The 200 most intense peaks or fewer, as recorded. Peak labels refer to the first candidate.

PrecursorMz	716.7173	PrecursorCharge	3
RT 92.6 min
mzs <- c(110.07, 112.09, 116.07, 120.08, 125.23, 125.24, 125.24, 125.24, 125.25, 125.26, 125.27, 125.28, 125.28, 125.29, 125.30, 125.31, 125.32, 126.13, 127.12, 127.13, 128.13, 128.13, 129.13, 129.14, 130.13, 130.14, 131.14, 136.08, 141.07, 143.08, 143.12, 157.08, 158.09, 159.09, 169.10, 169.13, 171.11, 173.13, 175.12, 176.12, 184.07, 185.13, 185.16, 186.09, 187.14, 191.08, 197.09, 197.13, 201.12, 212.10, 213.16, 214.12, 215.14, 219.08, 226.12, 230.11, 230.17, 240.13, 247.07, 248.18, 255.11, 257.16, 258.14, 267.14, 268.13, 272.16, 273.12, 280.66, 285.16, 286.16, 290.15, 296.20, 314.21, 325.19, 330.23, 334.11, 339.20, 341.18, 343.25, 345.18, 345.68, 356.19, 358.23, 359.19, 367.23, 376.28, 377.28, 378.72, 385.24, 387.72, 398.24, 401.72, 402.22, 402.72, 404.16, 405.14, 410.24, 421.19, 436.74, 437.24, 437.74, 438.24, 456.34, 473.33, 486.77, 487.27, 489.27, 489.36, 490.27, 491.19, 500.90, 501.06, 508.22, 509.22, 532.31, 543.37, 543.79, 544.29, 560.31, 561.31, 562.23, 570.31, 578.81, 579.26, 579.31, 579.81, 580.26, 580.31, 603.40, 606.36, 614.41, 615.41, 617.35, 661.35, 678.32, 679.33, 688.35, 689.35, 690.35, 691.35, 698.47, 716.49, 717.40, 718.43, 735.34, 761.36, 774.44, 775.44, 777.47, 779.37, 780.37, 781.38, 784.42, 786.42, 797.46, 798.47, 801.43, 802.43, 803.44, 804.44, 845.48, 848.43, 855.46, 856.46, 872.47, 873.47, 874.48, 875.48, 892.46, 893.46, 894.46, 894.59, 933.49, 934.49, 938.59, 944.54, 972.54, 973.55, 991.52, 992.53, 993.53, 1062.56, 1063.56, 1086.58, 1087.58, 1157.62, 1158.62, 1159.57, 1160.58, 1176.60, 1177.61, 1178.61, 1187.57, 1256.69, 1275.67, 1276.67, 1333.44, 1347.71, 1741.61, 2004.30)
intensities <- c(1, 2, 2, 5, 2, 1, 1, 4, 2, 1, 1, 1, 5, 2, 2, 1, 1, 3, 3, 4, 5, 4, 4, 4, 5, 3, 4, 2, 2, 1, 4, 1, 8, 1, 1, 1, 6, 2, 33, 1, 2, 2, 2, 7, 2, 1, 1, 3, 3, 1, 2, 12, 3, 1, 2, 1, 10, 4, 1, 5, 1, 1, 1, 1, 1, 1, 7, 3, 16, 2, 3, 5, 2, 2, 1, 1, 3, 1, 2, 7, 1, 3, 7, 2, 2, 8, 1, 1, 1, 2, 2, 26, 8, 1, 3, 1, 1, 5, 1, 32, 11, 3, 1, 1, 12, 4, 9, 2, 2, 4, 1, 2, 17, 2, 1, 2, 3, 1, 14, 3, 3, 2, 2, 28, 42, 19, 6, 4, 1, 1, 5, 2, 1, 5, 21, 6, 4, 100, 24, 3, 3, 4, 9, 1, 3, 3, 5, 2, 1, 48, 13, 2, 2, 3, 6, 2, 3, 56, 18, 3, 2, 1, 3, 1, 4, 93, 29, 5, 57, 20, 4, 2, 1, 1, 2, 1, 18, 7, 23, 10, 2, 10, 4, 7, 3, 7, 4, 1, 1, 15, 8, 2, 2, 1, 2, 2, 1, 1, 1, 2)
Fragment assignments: 175.12 -> y1 +R, 290.15 -> y2 +D, 421.19 -> y3 +M, 508.22 -> y4 +S, 579.26 -> y5 +A, 678.32 -> y6 +V, 779.37 -> y7 +T, 892.46 -> y8 +L, 991.52 -> y9 +V, 1062.56 -> y10 +A, 1176.60 -> y11 +N, 1275.67 -> y12 +V, 358.23 -> b1 +(+229.16)-Q, 489.27 -> b2 +M, 560.31 -> b3 +A, 689.35 -> b4 +E, 802.43 -> b5 +I, 873.47 -> b6 +A, 972.54 -> b7 +V, 1086.58 -> b8 +N, 1157.62 -> b9 +A, 1256.69 -> b10 +V, 158.09 -> y1-NH3, 273.12 -> y2-NH3, 404.16 -> y3-NH3, 491.19 -> y4-NH3, 562.23 -> y5-NH3, 761.36 -> y7-H2O, 1159.57 -> y11-NH3, 784.42 -> b5-H2O, 855.46 -> b6-H2O, 330.23 -> a1, 532.31 -> a3, 661.35 -> a4, 774.44 -> a5, 845.48 -> a6, 944.54 -> a7, 143.12 -> internal AV-CO, 171.11 -> internal AV, 173.13 -> internal TV-CO, 185.13 -> internal IA, 185.16 -> internal VL-CO, 186.09 -> internal NA, 187.14 -> internal LT-CO, 191.08 -> internal SM-CO, 197.13 -> internal LT-H2O, 201.12 -> internal TV, 213.16 -> internal VL, 214.12 -> internal VN, 215.14 -> internal LT, 219.08 -> internal SM, 240.13 -> internal VAS-H2O, 247.07 -> internal MD, 258.14 -> internal VAS, 272.16 -> internal TVA, 285.16 -> internal AVN, 296.20 -> internal VLT-H2O, 314.21 -> internal VLT, 334.11 -> internal SMD, 356.19 -> internal AVNA, 359.19 -> internal TVAS, 385.24 -> internal AVLT, 398.24 -> internal IAVN, 405.14 -> internal ASMD, 112.09 -> Imm-R-NH3, 230.17 -> intact tag, 126.13 -> tag reporter, 127.12 -> tag reporter, 127.13 -> tag reporter, 128.13 -> tag reporter, 128.13 -> tag reporter, 129.13 -> tag reporter, 129.14 -> tag reporter, 130.13 -> tag reporter, 130.14 -> tag reporter, 131.14 -> tag reporter, 176.12 -> y1 iso1, 286.16 -> internal AVN iso1, 490.27 -> b2 iso1, 509.22 -> y4 iso1, 561.31 -> b3 iso1, 580.26 -> y5 iso1, 679.33 -> y6 iso1, 690.35 -> b4 iso1, 691.35 -> b4 iso2, 775.44 -> a5 iso1, 780.37 -> y7 iso1, 781.38 -> y7 iso2, 803.44 -> b5 iso1, 804.44 -> b5 iso2, 856.46 -> b6-H2O iso1, 874.48 -> b6 iso1, 875.48 -> b6 iso2, 893.46 -> y8 iso1, 894.46 -> y8 iso2, 973.55 -> b7 iso1, 992.53 -> y9 iso1, 993.53 -> y9 iso2, 1063.56 -> y10 iso1, 1087.58 -> b8 iso1, 1158.62 -> b9 iso1, 1160.58 -> y11-NH3 iso1, 1177.61 -> y11 iso1, 1178.61 -> y11 iso2, 1276.67 -> y12 iso1
Proposed sequence: (+229.16)-QMAEIAVNAVLTVASMDR
Posterior probability: 99%
Close rivals: none
Elemental formula: C88[13C]4H159N24[15N]O29S2 | Calculated mass: 2147.1282 Da | Intensity explained: 74% | Backbone bonds with an ion: 17 of 17 | Precursor neutral mass: 2147.130 Da | Order not shown by the fragments: none

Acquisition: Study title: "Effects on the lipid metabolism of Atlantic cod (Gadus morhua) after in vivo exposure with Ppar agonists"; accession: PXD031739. Source organism: Gadus morhua. Sample details: material: liver. The protein sample was treated with trypsin for digestion. Instrument used: Q Exactive. Fragmentation used: HCD.